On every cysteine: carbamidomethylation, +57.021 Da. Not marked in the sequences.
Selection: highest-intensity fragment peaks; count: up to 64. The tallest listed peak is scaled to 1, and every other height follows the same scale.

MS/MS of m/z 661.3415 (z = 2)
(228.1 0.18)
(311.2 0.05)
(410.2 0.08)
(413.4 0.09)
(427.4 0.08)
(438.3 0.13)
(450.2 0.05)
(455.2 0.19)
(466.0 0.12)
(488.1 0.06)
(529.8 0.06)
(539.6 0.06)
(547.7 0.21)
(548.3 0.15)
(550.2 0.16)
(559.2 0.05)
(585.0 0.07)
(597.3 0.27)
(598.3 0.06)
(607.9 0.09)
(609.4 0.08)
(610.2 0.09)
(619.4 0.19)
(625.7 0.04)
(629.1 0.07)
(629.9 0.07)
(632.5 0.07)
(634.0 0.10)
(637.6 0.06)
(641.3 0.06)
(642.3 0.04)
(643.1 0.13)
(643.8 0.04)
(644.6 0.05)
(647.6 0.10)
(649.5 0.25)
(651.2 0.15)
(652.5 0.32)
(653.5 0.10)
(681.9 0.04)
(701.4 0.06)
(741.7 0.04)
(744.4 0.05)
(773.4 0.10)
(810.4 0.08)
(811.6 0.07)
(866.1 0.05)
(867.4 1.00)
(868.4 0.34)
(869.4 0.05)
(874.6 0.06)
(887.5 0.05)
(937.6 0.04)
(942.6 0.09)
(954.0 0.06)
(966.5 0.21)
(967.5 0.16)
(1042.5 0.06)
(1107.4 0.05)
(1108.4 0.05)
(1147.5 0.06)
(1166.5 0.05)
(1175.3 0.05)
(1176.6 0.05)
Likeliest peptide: GAVQVGFIDSSNK
Match probability: 99%
PTMs: none
Precursor error: +0.8 ppm
Matched intensity: 49%
Cleavages seen: 7 of 12
Species: Ceratopteris richardii
Precursor neutral mass: 1320.668 Da
Order not shown by the fragments: G1-A2, F7-I8, S10-K13
Fragment ions: 228.1: b(3) | 427.4: a(5) | 438.3: b(5)-NH3 | 455.2: b(5) | 547.7: y(10)++ | 550.2: y(5) | 597.3: y(11)++ | 641.3: b(7)-H2O | 652.5: p-H2O++ | 744.4: a(8) | 810.4: y(7) | 867.4: y(8) | 868.4: y(8) isotope | 887.5: b(9) | 966.5: y(9) | 967.5: y(9) isotope

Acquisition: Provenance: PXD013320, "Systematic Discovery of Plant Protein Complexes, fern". The sample originates from Ceratopteris richardii. The sample: run type: fraction series; material: frond extract; extract: native extract, size exclusion chromatography. enzyme=trypsin. These spectra were measured on Orbitrap Fusion. Fragment m/z values are accurate only to about 0.5.